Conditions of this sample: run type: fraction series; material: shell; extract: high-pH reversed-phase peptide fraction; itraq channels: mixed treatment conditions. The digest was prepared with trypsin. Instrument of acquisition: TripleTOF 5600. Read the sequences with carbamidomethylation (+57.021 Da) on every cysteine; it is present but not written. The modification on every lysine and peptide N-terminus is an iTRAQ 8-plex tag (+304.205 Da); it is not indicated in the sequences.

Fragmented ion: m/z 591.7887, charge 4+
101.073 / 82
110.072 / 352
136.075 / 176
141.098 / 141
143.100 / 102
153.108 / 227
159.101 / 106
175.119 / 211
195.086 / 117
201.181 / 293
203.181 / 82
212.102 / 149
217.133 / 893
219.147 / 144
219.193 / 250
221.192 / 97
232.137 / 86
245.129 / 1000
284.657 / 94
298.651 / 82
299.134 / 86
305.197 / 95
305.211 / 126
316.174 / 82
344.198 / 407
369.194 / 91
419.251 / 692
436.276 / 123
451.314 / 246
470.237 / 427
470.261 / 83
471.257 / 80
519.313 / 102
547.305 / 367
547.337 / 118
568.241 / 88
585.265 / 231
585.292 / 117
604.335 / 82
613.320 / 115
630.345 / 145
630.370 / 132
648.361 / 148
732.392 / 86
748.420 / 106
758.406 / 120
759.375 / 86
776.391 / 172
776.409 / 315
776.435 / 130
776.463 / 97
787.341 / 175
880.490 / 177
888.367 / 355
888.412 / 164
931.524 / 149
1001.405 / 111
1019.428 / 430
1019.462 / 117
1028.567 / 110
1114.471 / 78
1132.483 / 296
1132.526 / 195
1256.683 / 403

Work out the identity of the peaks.
175.119,y1 +R
232.137,y2 +G
369.194,y3 +H
470.237,y4 +T
585.265,y5 +D
888.367,y8 +TSD
1019.428,y9 +M
1132.483,y10 +I
419.251,b1 +N
547.305,b2 +Q
648.361,b3 +T
776.409,b4 +Q
568.241,y5-17
1001.405,y9-18
1114.471,y10-18
630.345,b3-18
758.406,b4-18
759.375,b4-17
519.313,a2
748.420,a4
344.198,internal-VIM
110.072,immonium H
305.211,cleaved tag

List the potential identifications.
1. NQTQIPFVIMTSDDTHGR [99%]

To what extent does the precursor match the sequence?
The computed m/z is 591.8034; the error is therefore -24.9 ppm.